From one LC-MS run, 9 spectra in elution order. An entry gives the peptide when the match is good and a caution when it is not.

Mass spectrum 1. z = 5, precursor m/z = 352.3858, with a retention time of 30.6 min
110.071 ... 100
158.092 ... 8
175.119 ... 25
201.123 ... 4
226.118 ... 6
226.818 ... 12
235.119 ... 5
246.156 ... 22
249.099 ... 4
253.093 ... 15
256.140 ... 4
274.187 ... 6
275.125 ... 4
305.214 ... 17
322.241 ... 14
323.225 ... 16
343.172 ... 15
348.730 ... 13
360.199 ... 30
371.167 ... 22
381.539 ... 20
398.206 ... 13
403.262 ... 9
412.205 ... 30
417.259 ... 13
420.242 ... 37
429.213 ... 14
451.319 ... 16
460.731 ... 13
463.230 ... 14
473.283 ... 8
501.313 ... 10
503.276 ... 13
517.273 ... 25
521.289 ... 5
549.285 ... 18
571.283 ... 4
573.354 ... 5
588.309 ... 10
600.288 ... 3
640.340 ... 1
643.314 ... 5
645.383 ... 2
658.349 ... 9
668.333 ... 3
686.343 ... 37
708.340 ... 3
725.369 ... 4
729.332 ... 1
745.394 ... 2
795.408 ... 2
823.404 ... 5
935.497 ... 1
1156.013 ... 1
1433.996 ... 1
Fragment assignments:
175.119,y_1+ +R
246.156,y_2+ +A
360.199,y_3+ +N
473.283,y_4+ +L
588.309,y_5+ +D
725.369,y_6+ +H
935.497,y_8+ +PL
420.242,b_1+ +(+304.21)-D
549.285,b_2+ +E
686.343,b_3+ +H
823.404,b_4+ +H
412.205,b_4++
460.731,b_5++ +P
517.273,b_6++ +L
643.314,b_8++ +HD
429.213,b_8+++
158.092,y_1-NH3+
343.172,y_3-NH3+
571.283,y_5-NH3+
708.340,y_6-NH3+
668.333,b_3-H2O+
521.289,a_2+
658.349,a_3+
795.408,a_4+
235.119,internal-HP
253.093,internal-HD
275.125,internal-HH
463.230,internal-PLHD
110.071,Imm-H
305.214,whole tag
Putative peptide: (+304.21)-DEHHPLHDLNAR
Estimated probability: 0.99
Theoretical neutral mass: 1756.8930 Da; Error: -0.2 ppm; Protein's organism: Bdellovibrio bacteriovorus

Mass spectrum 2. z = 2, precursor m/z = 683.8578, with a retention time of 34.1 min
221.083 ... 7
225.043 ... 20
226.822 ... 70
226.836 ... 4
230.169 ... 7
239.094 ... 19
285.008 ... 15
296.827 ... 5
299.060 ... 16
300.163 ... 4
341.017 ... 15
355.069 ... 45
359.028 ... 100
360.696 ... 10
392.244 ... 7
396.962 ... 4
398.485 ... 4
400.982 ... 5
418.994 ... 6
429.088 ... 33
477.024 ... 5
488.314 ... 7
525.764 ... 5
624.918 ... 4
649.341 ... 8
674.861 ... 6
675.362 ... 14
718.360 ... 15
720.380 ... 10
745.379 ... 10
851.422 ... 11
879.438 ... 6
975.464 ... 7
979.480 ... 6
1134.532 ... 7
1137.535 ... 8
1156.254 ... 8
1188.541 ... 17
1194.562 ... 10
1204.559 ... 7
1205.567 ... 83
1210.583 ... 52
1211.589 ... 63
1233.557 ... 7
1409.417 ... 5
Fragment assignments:
718.360,y_7+
975.464,y_9+ +QE
392.244,b_1+ +(+304.21)-S
649.341,b_3+ +QE
720.380,b_4+ +A
851.422,b_5+ +M
979.480,b_6+ +Q
300.163,y_3-NH3+
Putative peptide: (+304.21)-SQEAMQAAAR
Estimated probability: 0.90
Theoretical neutral mass: 1365.6995 Da; Error: +1.1 ppm; Protein's organism: Bdellovibrio bacteriovorus

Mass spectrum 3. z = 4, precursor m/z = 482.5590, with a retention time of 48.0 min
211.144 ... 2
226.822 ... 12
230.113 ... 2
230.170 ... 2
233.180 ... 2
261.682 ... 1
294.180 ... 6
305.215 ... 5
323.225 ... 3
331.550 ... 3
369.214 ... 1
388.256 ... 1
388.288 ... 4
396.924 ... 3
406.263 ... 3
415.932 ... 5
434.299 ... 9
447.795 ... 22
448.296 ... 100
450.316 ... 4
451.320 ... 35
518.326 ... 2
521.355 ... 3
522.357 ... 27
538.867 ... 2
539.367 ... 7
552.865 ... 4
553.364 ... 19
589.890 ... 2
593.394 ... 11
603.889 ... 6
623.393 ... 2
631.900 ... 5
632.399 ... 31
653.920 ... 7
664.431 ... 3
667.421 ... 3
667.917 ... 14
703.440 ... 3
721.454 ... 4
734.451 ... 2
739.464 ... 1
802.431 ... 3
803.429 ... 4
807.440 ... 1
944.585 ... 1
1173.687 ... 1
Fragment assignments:
451.320,y_1+ +K(+304.21)
522.357,y_2+ +A
261.682,y_2++
593.394,y_3+ +A
664.431,y_4+ +A
721.454,y_5+ +G
406.263,b_1+ +(+304.21)-T
448.296,b_3++ +GK(+304.21)
553.364,b_5++ +PL
603.889,b_6++ +T
632.399,b_7++ +G
667.917,b_8++ +A
703.440,b_9++ +A
623.393,b_7-H2O++
211.144,internal-PL
230.113,internal-TGA
369.214,internal-PLTG
305.215,whole tag
Putative peptide: (+304.21)-TGK(+304.21)PLTGAAAK(+304.21)
Estimated probability: 0.99
Theoretical neutral mass: 1926.2084 Da; Error: -0.8 ppm; Protein's organism: Bdellovibrio bacteriovorus

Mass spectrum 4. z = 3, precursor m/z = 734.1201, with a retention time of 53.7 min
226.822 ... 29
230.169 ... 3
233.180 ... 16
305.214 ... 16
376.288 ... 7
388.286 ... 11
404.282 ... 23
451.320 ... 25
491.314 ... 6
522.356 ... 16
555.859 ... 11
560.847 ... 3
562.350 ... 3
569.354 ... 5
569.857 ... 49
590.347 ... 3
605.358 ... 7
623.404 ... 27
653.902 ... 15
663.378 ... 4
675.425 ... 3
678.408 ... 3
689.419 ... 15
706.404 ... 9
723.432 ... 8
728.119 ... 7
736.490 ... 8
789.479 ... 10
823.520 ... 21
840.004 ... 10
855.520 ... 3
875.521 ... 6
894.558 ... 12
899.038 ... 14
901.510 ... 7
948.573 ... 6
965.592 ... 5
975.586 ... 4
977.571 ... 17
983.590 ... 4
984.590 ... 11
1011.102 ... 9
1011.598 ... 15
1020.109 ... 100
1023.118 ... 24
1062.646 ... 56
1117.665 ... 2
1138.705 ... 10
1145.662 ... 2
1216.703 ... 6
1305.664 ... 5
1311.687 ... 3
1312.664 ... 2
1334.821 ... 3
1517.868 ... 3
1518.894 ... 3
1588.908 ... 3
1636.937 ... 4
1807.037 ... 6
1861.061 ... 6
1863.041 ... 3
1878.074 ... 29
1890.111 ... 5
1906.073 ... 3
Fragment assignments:
451.320,y_1+ +K(+304.21)
522.356,y_2+ +A
623.404,y_3+ +T
736.490,y_4+ +L
823.520,y_5+ +S
894.558,y_6+ +A
965.592,y_7+ +A
1062.646,y_8+ +P
855.520,y_11++ +NTK(+304.21)
899.038,y_12++ +S
404.282,b_1+ +(+304.21)-V
491.314,b_2+ +S
605.358,b_3+ +N
706.404,b_4+ +T
1138.705,b_5+ +K(+304.21)
569.857,b_5++
653.902,b_7++ +PA
689.419,b_8++ +A
789.479,b_10++ +SL
840.004,b_11++ +T
875.521,b_12++ +A
948.573,y_7-NH3+
560.847,b_5-H2O++
376.288,a_1+
678.408,a_4+
728.119,precursor-H2O+++
305.214,whole tag
Putative peptide: (+304.21)-VSNTK(+304.21)PAASLTAK(+304.21)
Estimated probability: 0.99
Theoretical neutral mass: 2199.3409 Da; Error: -1.1 ppm; Protein's organism: Bdellovibrio bacteriovorus

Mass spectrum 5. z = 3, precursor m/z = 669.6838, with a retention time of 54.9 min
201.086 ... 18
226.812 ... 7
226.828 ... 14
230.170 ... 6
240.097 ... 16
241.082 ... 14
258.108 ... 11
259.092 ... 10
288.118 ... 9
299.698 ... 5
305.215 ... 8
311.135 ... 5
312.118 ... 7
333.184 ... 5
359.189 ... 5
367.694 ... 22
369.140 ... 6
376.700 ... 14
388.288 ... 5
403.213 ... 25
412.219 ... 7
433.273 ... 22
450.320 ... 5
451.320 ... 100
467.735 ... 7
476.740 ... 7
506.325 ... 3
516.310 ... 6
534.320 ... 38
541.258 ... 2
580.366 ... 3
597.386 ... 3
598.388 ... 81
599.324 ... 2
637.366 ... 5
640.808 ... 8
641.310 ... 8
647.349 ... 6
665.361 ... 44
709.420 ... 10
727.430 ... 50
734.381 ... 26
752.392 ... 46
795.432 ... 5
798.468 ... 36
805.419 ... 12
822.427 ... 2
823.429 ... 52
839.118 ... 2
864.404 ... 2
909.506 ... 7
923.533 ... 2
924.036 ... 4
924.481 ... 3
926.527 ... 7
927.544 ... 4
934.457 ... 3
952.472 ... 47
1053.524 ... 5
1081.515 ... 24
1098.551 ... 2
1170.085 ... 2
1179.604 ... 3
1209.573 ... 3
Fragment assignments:
451.320,y_1+ +K(+304.21)
598.388,y_2+ +F
299.698,y_2++
727.430,y_3+ +E
798.468,y_4+ +A
926.527,y_5+ +Q
433.273,b_1+ +(+304.21)-Q
534.320,b_2+ +T
665.361,b_3+ +M
752.392,b_4+ +S
823.429,b_5+ +A
952.472,b_6+ +E
1081.515,b_7+ +E
1209.573,b_8+ +Q
709.420,y_3-H2O+
909.506,y_5-NH3+
516.310,b_2-H2O+
647.349,b_3-H2O+
734.381,b_4-H2O+
805.419,b_5-H2O+
934.457,b_6-H2O+
506.325,a_2+
637.366,a_3+
795.432,a_5+
924.481,a_6+
1053.524,a_7+
201.086,internal-AE
240.097,internal-EQ-H2O
241.082,internal-EE-H2O
258.108,internal-EQ
259.092,internal-EE
288.118,internal-SAE
305.215,whole tag
Putative peptide: (+304.21)-QTMSAEEQAEFK(+304.21)
Estimated probability: 0.99
Theoretical neutral mass: 2006.0276 Da; Error: +1.0 ppm; Protein's organism: Bdellovibrio bacteriovorus

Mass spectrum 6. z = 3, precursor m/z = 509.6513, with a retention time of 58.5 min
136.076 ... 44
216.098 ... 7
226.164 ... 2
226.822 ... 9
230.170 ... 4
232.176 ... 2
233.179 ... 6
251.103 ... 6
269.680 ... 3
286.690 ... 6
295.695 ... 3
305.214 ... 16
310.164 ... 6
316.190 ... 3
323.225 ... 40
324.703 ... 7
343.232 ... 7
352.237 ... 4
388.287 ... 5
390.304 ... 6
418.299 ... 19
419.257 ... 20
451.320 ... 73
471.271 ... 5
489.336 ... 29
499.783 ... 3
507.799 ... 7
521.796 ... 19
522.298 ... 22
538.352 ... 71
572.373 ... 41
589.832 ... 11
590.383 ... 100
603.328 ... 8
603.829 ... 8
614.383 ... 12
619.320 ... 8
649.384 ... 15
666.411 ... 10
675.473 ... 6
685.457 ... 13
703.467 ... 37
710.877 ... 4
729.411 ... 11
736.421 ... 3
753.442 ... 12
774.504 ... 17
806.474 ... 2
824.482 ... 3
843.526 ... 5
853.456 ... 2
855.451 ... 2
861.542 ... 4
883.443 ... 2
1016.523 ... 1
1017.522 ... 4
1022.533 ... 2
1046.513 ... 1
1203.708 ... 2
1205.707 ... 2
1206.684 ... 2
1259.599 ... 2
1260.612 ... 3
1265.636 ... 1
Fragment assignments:
451.320,y_1+ +K(+304.21)
226.164,y_1++
538.352,y_2+ +S
269.680,y_2++
666.411,y_3+ +Q
753.442,y_4+ +S
824.482,y_5+ +A
418.299,b_1+ +(+304.21)-I
489.336,b_2+ +A
590.383,b_3+ +T
703.467,b_4+ +I
774.504,b_5+ +A
861.542,b_6+ +S
649.384,y_3-NH3+
324.703,y_3-H2O++
736.421,y_4-NH3+
806.474,y_5-H2O+
572.373,b_3-H2O+
685.457,b_4-H2O+
843.526,b_6-H2O+
390.304,a_1+
675.473,a_4+
216.098,internal-SQ
305.214,whole tag
Putative peptide: (+304.21)-IATIASQSK(+304.21)
Estimated probability: 0.99
Theoretical neutral mass: 1525.9325 Da; Error: -0.3 ppm; Protein's organism: Bdellovibrio bacteriovorus

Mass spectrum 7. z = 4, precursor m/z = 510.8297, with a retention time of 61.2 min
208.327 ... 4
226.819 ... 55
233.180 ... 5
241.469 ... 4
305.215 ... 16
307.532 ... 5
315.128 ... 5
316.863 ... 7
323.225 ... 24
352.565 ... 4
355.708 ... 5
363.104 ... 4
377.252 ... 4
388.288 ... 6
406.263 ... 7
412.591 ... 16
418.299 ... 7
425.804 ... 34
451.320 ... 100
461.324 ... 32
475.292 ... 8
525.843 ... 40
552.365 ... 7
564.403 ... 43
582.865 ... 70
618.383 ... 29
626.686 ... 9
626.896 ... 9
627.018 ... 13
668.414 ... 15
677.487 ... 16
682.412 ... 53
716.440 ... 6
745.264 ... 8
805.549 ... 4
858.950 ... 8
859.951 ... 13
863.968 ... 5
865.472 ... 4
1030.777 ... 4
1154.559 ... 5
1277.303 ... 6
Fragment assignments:
451.320,y_1+ +K(+304.21)
564.403,y_2+ +I
677.487,y_3+ +L
805.549,y_4+ +Q
418.299,b_1+ +(+304.21)-L
425.804,b_2++ +K(+304.21)
461.324,b_3++ +A
525.843,b_4++ +E
582.865,b_5++ +N
618.383,b_6++ +A
682.412,b_7++ +Q
315.128,internal-AEN
305.215,whole tag
Putative peptide: (+304.21)-LK(+304.21)AENAQLIK(+304.21)
Estimated probability: 0.99
Theoretical neutral mass: 2039.2924 Da; Error: -1.3 ppm; Protein's organism: Bdellovibrio bacteriovorus

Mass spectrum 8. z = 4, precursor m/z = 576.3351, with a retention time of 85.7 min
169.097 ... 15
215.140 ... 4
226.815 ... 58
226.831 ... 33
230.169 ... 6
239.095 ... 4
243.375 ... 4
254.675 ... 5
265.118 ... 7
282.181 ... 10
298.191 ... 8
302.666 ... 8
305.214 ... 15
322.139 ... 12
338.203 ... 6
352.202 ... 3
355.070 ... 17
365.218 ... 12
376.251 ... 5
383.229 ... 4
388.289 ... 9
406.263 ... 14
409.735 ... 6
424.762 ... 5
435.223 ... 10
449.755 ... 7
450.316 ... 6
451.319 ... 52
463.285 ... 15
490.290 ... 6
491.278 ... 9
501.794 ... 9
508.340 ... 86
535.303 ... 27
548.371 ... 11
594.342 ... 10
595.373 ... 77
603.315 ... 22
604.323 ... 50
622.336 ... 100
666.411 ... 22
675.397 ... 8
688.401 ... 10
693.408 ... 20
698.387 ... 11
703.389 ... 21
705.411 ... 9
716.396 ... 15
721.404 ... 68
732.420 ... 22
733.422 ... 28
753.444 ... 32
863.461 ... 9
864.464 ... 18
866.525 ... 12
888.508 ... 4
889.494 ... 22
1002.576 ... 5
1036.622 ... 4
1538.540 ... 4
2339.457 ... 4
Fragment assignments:
451.319,y_1+ +K(+304.21)
508.340,y_2+ +G
254.675,y_2++
595.373,y_3+ +S
298.191,y_3++
666.411,y_4+ +A
753.444,y_5+ +S
866.525,y_6+ +L
1036.622,y_8+ +GL
406.263,b_1+ +(+304.21)-T
535.303,b_2+ +E
622.336,b_3+ +S
721.404,b_4+ +V
889.494,b_6+ +PA
1002.576,b_7+ +I
424.762,y_6-H2O++
604.323,b_3-H2O+
703.389,b_4-H2O+
594.342,a_3+
693.408,a_4+
169.097,internal-PA
215.140,internal-IT
265.118,internal-TY
282.181,internal-PAI
322.139,internal-TYG
383.229,internal-PAIT
435.223,internal-ITYG
603.315,internal-PAITYG
305.214,whole tag
Putative peptide: (+304.21)-TESVPAITYGLLSASGK(+304.21)
Estimated probability: 0.99
Theoretical neutral mass: 2301.3077 Da; Error: +1.6 ppm; Protein's organism: Bdellovibrio bacteriovorus

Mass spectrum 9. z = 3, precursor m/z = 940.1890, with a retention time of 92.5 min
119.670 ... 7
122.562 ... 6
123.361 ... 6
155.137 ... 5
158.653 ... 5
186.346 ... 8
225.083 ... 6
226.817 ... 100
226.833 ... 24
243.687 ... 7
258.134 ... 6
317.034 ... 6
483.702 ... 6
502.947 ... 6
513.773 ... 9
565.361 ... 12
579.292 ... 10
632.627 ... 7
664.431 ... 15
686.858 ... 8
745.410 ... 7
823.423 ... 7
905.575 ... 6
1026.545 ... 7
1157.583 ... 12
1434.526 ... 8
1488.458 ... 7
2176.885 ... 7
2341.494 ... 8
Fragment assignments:
565.361,y_2+ +NK(+304.21)
664.431,y_3+ +V
905.575,y_6+ +AGL
1026.545,b_7+
1157.583,b_8+ +M
Putative peptide: (+304.21)-ELTYTGGMITAAEALSAGLVNK(+304.21)
Estimated probability: 0.60

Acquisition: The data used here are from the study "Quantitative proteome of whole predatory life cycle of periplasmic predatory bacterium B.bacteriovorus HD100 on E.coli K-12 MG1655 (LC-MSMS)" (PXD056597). The sample derives from Bdellovibrio bacteriovorus HD100. Protease: trypsin. Source instrument: Orbitrap Fusion Lumos.